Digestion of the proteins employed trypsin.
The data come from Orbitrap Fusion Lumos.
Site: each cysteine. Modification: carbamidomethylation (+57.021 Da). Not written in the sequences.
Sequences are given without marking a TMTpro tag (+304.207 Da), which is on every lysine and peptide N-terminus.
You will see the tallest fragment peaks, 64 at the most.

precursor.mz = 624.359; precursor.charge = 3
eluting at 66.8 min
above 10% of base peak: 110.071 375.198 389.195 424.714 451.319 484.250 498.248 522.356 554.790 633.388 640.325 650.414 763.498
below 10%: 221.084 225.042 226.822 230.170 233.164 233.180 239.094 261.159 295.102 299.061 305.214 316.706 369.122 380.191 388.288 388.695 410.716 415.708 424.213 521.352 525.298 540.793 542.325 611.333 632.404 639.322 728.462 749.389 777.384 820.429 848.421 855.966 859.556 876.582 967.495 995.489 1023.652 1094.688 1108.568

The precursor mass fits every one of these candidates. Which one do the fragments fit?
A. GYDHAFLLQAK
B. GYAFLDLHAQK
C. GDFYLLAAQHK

Best fit: A
b and y ions matched in the spectrum: 18 for A, 4 for B and 1 for C.

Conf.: 0.99
Fragment assignments: imm(H) 110.07; int FL-CO 233.16; int FL 261.16; intact tag 305.21; b_4-H2O^2 380.19; b_4^2 389.20; b_5-H2O^2 415.71; b_5^2 424.71; y_1 451.32; b_6^2 498.25; y_2 522.36; b_2 525.30; b_7^2 554.79; b_8^2 611.33; y_3-H2O 632.40; y_3-NH3 633.39; b_3 640.33; y_3 650.41; a_4 749.39; y_4 763.50; b_4 777.38; a_5 820.43; b_5 848.42; y_5-NH3 859.56; y_5 876.58; a_6 967.50; b_6 995.49; y_6 1023.65; y_7 1094.69; b_7 1108.57